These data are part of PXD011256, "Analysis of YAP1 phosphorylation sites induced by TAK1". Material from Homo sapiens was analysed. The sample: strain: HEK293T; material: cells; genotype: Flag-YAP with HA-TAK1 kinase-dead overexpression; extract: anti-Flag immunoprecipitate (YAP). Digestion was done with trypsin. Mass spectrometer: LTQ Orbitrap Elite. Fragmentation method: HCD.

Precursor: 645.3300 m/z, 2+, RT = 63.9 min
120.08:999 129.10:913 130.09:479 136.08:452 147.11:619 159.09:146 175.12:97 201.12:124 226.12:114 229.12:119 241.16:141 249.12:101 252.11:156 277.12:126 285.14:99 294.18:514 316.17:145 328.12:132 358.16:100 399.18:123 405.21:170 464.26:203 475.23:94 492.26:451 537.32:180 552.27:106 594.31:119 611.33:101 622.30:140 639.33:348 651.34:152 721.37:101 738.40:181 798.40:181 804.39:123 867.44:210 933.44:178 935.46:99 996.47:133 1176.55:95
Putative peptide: [Formyl]-LVNHFVEEFK
Reliability: highly likely, 85%
Alternative assignments: none of these (less likely, 15%)
Elemental formula: C61H88N14O17
Precursor error: +0.2 ppm
Explained intensity: 80%
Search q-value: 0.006
Protein match: Heat shock 70 kDa protein 1A (HSPA1A, P0DMV8)
Taxon: Homo sapiens
Order taken from the database: L1-V2
Fragment annotation:
120.08 999 Imm-F
129.10 913 y1-18
130.09 479 y1-17
136.08 452 n/a
147.11 619 y1
159.09 146 n/a
175.12 97 n/a
201.12 124 internal VE-28
226.12 114 n/a
229.12 119 internal VE
241.16 141 b2
249.12 101 internal EF-28
252.11 156 internal NH
277.12 126 internal EF
285.14 99 internal HF
294.18 514 y2
316.17 145 n/a
328.12 132 n/a
358.16 100 internal VEE
399.18 123 internal NHF
405.21 170 y3-18
464.26 203 a4
475.23 94 b4-17
492.26 451 b4
537.32 180 n/a
552.27 106 y4
594.31 119 n/a
611.33 101 a5
622.30 140 b5-17
639.33 348 b5
651.34 152 y5
721.37 101 b6-17
738.40 181 b6
798.40 181 y6
804.39 123 n/a
867.44 210 b7
933.44 178 n/a
935.46 99 y7
996.47 133 b8
1176.55 95 n/a